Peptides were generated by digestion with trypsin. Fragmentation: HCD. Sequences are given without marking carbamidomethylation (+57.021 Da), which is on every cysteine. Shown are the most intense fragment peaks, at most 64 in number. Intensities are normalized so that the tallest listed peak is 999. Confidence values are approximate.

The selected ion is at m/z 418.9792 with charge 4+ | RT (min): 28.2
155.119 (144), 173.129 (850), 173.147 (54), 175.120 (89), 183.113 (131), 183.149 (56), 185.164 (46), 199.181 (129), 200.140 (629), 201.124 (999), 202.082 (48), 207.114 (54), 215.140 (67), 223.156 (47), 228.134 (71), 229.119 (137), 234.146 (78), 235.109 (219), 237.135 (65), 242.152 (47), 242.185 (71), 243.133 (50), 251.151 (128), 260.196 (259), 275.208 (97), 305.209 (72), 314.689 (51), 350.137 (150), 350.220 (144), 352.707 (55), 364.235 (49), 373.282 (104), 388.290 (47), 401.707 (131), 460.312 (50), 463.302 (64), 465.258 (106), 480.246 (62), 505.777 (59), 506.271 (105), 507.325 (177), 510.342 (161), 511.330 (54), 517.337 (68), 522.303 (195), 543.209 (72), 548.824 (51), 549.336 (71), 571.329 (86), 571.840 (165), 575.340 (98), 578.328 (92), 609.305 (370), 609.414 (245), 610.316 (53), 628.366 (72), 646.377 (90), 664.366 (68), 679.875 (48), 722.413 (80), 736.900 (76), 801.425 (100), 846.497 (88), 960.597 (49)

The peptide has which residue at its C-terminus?
The residue is lysine (K).

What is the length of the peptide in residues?
Number of residues: 14.

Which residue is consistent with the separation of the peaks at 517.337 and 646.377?
The observed gap, 129.040, agrees with the residue mass of glutamate (E), 129.043.

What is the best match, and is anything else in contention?
1. TVNDFHLSLEEIKK	0.99

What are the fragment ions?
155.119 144 unassigned
173.129 850 a2
173.147 54 unassigned
175.120 89 unassigned
183.113 131 b2-H2O
183.149 56 unassigned
185.164 46 unassigned
199.181 129 unassigned
200.140 629 unassigned
201.124 999 b2
202.082 48 unassigned
207.114 54 unassigned
215.140 67 unassigned
223.156 47 unassigned
228.134 71 unassigned
229.119 137 unassigned
234.146 78 unassigned
235.109 219 unassigned
237.135 65 unassigned
242.152 47 unassigned
242.185 71 unassigned
243.133 50 unassigned
251.151 128 unassigned
260.196 259 unassigned
275.208 97 y2
305.209 72 unassigned
314.689 51 y5-H2O++
350.137 150 unassigned
350.220 144 unassigned
352.707 55 unassigned
364.235 49 unassigned
373.282 104 unassigned
388.290 47 y3
401.707 131 unassigned
460.312 50 unassigned
463.302 64 unassigned
465.258 106 unassigned
480.246 62 unassigned
505.777 59 unassigned
506.271 105 unassigned
507.325 177 unassigned
510.342 161 unassigned
511.330 54 unassigned
517.337 68 y4
522.303 195 unassigned
543.209 72 unassigned
548.824 51 y9++
549.336 71 unassigned
571.329 86 unassigned
571.840 165 unassigned
575.340 98 unassigned
578.328 92 unassigned
609.305 370 unassigned
609.414 245 unassigned
610.316 53 unassigned
628.366 72 y5-H2O
646.377 90 y5
664.366 68 unassigned
679.875 48 y11++
722.413 80 unassigned
736.900 76 y12++
801.425 100 unassigned
846.497 88 y7
960.597 49 unassigned

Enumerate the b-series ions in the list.
b2.

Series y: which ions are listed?
y2, y3, y4, y5, y7, y9, y11 and y12.